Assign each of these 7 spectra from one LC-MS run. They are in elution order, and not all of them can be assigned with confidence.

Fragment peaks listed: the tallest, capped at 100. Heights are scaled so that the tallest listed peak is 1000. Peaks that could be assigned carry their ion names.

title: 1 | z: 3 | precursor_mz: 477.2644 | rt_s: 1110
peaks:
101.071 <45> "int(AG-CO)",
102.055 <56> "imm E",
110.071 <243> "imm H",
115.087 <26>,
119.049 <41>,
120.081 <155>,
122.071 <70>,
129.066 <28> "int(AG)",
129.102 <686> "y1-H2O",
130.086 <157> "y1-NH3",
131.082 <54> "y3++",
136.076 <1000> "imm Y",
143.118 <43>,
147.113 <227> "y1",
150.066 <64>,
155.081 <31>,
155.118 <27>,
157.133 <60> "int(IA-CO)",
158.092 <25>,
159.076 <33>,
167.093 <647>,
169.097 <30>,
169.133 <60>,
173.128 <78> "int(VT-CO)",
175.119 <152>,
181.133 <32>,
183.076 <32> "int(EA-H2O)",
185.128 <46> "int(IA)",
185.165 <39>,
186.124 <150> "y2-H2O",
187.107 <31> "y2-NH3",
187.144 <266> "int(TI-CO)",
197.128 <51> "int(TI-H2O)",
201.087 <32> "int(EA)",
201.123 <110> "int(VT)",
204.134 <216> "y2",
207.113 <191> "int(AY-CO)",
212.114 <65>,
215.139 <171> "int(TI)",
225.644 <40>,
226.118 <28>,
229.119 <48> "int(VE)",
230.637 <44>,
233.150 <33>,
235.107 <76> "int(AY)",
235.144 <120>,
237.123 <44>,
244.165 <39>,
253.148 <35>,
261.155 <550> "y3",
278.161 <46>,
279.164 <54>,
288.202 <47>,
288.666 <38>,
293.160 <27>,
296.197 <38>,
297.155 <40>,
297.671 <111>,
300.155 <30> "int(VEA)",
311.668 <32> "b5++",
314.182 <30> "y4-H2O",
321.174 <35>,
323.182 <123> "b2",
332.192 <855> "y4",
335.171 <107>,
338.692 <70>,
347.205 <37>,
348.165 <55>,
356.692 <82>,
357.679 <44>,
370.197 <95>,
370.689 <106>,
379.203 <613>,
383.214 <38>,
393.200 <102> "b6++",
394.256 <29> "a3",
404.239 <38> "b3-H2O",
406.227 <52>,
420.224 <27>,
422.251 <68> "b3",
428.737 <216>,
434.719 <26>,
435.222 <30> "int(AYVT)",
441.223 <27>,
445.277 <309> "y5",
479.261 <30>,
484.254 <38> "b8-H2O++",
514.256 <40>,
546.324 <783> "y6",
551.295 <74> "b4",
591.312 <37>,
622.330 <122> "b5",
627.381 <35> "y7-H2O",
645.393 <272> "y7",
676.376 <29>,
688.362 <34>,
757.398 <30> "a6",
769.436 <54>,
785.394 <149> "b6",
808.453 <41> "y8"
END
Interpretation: HK(cam)VEAYVTIAGGK (35%) / (cam)-HKVEAYVTIAGGK (25%) / H(cam)KVEAYVTIAGGK (15%)
The doubt is over which residue is modified.

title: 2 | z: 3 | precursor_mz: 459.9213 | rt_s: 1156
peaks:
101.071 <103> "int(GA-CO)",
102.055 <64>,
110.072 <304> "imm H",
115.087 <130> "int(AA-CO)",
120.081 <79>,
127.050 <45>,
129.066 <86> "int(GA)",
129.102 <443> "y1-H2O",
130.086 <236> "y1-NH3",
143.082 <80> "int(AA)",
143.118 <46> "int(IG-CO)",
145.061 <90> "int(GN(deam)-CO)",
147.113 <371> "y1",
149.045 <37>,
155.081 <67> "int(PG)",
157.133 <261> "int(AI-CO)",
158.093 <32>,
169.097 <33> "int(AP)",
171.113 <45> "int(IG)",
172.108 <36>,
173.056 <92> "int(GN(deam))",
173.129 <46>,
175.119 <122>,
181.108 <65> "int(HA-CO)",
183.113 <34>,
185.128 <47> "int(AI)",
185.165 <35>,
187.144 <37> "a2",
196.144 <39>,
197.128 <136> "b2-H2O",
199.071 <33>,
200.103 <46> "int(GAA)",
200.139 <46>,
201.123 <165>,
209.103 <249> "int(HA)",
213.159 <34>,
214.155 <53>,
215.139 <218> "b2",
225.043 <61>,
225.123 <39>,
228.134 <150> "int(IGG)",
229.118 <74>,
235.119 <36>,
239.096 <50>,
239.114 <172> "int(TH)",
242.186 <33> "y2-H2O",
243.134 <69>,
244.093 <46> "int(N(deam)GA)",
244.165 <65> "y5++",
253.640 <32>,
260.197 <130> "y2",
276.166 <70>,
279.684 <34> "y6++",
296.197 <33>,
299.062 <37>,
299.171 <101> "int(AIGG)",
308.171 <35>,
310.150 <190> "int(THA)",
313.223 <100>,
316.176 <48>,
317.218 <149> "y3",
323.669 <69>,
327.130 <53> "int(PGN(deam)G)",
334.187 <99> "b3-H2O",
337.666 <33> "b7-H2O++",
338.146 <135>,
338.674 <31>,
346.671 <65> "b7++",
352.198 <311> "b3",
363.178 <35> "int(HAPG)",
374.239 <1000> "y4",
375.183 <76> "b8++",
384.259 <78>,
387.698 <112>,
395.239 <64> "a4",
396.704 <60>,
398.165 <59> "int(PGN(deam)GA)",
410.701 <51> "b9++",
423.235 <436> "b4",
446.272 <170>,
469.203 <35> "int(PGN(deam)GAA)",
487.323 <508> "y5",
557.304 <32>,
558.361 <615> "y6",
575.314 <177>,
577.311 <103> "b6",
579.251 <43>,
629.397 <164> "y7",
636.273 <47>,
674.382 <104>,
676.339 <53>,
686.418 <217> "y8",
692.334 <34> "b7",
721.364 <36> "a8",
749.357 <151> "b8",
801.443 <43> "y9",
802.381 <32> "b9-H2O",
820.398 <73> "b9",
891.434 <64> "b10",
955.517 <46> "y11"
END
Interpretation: LTHAPGN(deam)GAAIGGLK (99%)
Explained intensity: 76% | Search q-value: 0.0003 | Order not shown by the fragments: L1-T2, P5-G6

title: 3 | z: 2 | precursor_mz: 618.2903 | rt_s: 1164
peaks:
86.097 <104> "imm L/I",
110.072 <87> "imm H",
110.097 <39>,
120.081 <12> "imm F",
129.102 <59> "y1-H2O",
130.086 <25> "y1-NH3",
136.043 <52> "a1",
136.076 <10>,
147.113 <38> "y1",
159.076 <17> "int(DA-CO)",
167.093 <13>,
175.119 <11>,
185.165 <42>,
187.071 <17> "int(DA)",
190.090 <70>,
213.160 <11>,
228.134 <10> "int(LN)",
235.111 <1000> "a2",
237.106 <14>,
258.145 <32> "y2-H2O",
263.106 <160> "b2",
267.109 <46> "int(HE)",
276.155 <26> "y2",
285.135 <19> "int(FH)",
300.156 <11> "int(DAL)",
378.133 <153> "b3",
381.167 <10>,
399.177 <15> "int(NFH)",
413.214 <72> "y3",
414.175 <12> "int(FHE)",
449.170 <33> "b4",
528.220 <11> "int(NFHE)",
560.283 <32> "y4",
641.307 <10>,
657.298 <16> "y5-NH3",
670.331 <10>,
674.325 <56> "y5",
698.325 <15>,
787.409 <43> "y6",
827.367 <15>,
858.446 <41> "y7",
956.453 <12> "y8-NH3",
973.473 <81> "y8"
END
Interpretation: M(diox)VDALNFHEK (85%)
Explained intensity: 89% | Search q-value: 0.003 | Order not shown by the fragments: M1-V2

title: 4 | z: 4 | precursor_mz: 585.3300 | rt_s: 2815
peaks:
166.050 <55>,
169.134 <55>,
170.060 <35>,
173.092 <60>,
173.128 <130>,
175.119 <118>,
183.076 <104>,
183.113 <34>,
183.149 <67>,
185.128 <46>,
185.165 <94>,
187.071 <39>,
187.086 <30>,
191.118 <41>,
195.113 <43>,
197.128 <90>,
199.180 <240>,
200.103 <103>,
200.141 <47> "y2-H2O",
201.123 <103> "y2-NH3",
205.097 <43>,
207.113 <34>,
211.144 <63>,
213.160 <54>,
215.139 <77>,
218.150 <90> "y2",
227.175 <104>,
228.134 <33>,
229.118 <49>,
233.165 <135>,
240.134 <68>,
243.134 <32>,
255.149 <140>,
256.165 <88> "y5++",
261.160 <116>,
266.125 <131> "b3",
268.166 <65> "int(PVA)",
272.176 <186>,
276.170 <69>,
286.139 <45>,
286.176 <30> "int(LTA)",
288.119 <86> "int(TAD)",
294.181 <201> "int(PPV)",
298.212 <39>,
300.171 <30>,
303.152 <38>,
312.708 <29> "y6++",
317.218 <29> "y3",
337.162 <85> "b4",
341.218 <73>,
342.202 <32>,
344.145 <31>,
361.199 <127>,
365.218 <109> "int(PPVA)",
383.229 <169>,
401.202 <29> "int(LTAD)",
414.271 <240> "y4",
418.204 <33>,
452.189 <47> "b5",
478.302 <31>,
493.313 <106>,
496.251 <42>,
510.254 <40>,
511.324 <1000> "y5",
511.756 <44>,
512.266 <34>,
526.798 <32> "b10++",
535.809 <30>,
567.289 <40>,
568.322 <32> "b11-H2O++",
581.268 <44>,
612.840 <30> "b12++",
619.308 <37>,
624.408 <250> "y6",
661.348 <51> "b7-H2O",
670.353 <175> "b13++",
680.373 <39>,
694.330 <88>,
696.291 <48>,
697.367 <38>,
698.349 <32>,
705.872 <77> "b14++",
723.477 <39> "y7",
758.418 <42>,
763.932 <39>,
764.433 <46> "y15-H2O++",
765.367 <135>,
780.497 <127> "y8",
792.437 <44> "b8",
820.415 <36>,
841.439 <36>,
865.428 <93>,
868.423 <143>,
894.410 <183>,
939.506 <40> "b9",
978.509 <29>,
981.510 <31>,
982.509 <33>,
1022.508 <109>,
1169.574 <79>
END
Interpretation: AGHAN(deam)KVIFLTADAFGVLPPVAK with an M+1 precursor (90%)
Explained intensity: 41% | Order not shown by the fragments: A1-H3, K6-I8, T11-A12, A22-K23

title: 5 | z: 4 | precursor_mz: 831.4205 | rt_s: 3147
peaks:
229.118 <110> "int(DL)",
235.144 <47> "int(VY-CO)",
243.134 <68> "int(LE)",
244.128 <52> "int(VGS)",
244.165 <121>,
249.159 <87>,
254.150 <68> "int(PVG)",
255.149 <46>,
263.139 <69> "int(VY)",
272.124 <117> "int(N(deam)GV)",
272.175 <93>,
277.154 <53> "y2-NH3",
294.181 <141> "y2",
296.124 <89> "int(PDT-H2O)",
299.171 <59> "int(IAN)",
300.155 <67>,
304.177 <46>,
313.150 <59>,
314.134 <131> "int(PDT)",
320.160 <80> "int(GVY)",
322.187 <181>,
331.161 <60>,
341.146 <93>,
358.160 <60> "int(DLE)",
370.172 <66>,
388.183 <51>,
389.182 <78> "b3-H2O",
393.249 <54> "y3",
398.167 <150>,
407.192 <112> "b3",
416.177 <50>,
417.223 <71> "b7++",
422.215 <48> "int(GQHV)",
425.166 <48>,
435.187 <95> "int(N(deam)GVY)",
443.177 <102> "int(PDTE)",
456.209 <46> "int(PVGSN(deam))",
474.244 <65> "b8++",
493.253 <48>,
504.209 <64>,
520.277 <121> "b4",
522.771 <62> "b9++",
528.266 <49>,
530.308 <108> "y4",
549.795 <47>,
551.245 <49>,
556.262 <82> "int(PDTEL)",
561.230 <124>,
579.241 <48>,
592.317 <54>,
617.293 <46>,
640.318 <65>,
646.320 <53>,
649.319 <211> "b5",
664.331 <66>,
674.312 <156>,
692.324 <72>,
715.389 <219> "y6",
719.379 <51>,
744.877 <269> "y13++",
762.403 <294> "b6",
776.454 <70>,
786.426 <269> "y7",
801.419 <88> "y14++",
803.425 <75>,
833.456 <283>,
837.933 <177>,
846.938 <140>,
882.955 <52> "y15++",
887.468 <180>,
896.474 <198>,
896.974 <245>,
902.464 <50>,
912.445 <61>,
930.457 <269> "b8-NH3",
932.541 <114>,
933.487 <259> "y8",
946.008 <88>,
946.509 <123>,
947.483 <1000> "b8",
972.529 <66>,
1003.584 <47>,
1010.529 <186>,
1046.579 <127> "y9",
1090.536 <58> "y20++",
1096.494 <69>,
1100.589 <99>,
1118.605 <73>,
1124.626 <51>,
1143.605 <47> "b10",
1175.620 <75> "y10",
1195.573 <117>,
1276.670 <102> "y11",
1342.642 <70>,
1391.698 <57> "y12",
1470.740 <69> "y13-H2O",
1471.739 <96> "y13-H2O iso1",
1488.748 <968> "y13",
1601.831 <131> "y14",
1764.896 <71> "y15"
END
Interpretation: KYDLEIANPVGSN(deam)GVYLPDTELFAGQHVFK (90%)
Explained intensity: 59% | Order not shown by the fragments: K1-D3, G11-V15, G25-Q26, F29-K30

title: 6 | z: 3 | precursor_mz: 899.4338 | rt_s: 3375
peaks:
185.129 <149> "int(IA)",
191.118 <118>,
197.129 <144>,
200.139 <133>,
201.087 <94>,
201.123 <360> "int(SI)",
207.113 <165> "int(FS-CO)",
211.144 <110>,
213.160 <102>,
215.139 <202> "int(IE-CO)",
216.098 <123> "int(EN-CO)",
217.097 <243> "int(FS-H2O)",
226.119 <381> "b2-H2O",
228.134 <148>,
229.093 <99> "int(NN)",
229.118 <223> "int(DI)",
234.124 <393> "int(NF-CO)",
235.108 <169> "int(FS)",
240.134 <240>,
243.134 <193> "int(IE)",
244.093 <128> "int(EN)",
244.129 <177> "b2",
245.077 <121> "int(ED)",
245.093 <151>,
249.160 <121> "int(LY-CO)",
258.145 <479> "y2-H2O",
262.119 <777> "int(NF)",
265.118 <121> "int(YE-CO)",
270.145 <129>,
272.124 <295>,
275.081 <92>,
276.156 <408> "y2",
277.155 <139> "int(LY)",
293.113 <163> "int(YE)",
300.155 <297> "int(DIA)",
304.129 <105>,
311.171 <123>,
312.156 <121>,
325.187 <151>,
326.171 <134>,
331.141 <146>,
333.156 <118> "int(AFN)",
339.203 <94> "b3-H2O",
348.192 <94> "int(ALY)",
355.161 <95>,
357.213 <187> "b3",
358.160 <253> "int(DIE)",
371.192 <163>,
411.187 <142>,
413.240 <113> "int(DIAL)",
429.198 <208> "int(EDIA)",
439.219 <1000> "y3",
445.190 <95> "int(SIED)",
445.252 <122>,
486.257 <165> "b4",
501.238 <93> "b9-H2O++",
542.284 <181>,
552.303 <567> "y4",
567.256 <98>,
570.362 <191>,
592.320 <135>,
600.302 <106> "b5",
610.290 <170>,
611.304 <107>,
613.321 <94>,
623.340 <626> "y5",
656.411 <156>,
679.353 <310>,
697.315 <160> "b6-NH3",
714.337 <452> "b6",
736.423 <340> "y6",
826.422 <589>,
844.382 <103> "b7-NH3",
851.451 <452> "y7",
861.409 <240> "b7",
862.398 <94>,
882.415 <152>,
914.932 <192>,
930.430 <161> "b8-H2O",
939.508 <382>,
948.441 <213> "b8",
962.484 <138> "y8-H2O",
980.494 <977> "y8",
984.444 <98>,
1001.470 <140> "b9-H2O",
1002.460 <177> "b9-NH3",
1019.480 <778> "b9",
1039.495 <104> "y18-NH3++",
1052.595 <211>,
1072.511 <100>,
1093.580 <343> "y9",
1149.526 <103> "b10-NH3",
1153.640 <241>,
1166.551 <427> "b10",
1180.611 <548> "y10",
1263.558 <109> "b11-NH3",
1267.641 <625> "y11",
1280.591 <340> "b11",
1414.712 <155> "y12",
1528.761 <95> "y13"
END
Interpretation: KDIENNFSAFNFSSIEDIALYEK with an M+2 precursor (98%)
Explained intensity: 72% | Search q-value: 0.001 | Order not shown by the fragments: K1-D2, E22-K23

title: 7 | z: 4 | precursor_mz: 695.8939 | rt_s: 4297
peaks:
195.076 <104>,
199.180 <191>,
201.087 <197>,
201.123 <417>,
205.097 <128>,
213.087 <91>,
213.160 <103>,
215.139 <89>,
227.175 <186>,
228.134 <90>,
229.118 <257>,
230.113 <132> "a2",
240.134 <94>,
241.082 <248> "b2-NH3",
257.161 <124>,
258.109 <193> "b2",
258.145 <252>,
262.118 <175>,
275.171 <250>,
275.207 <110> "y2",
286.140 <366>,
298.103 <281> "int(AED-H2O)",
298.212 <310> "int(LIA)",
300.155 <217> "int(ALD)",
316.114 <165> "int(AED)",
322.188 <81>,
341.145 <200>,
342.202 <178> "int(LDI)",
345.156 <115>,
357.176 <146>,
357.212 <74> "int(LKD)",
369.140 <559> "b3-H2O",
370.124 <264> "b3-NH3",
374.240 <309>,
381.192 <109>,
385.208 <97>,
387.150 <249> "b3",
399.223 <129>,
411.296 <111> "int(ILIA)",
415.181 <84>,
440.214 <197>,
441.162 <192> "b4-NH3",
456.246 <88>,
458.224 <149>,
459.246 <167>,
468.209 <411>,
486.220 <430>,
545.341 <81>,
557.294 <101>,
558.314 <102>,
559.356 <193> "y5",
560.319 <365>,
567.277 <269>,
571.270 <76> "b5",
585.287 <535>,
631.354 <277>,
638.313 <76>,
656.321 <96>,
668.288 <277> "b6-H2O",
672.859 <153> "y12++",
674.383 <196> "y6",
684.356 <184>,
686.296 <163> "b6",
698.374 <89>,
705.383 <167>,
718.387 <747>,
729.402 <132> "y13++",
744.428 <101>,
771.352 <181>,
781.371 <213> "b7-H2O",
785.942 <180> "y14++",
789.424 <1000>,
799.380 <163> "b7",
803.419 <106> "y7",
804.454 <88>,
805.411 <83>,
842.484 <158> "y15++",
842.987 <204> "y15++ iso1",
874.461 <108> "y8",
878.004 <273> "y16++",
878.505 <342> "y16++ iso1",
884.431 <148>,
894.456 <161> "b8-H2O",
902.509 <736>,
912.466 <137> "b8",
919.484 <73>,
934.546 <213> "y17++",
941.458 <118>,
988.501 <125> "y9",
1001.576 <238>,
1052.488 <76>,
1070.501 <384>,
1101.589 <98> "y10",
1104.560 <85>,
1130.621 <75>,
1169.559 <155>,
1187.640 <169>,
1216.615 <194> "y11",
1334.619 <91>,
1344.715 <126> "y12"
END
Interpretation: QEEALDILIAILLKDLNAEDGQVKK with an M+1 precursor (99%)
Explained intensity: 36% | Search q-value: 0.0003 | Order not shown by the fragments: Q1-E2, A4-L5, G21-V23

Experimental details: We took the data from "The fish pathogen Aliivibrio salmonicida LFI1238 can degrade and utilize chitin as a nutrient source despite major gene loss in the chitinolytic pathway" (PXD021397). Biological source: Aliivibrio salmonicida LFI1238. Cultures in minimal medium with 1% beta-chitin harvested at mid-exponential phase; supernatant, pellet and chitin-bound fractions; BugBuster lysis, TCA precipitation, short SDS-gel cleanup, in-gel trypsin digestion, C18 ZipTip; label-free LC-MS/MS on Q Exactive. The peptides come from proteins digested with trypsin. These are HCD spectra acquired on Q Exactive.